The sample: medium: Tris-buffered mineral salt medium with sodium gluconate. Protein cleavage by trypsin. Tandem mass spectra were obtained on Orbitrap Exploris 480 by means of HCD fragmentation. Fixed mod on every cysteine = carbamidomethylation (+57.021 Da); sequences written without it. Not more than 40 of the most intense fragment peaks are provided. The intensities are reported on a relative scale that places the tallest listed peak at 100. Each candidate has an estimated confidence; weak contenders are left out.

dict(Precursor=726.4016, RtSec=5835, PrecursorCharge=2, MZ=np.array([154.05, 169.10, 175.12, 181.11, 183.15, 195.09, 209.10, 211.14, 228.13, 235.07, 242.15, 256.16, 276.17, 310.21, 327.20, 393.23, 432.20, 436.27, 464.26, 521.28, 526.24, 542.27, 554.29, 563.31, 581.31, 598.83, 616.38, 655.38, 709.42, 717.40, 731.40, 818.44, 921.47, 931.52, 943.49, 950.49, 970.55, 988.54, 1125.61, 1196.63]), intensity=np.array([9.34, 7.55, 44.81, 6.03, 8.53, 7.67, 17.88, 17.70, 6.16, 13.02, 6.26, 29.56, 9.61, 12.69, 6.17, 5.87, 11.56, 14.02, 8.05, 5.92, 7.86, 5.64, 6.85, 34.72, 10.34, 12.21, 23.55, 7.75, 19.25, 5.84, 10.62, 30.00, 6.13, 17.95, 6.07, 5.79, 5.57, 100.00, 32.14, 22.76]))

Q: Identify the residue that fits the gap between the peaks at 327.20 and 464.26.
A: The match is histidine (H): gap 137.06, residue mass 137.06.

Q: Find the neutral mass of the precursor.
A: Result 1450.789 Da; calc: (m/z − 1.00728) × 2.

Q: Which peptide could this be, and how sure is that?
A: AAIAHGLSDNLITR
Est. probability: 99%
Alternatives: n/a

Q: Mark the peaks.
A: 175.12 = y1; 181.11 = internal-AH-28; 195.09 = internal-HG; 209.10 = internal-AH; 228.13 = internal-NL; 256.16 = b3; 276.17 = y2; 327.20 = b4; 393.23 = internal-AIAH; 436.27 = a5; 464.26 = b5; 521.28 = b6; 554.29 = y10-18^2; 563.31 = y10^2; 598.83 = y11^2; 616.38 = y5; 655.38 = y12^2; 717.40 = precursor-18^2; 731.40 = y6; 818.44 = y7; 931.52 = y8; 970.55 = y9-18; 988.54 = y9; 1125.61 = y10; 1196.63 = y11

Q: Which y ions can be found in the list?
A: y1, y2, y5, y6, y7, y8, y9, y10, y11 and y12.

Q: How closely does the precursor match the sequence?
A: By calculation the m/z is 726.4019, which means an error of -0.4 ppm.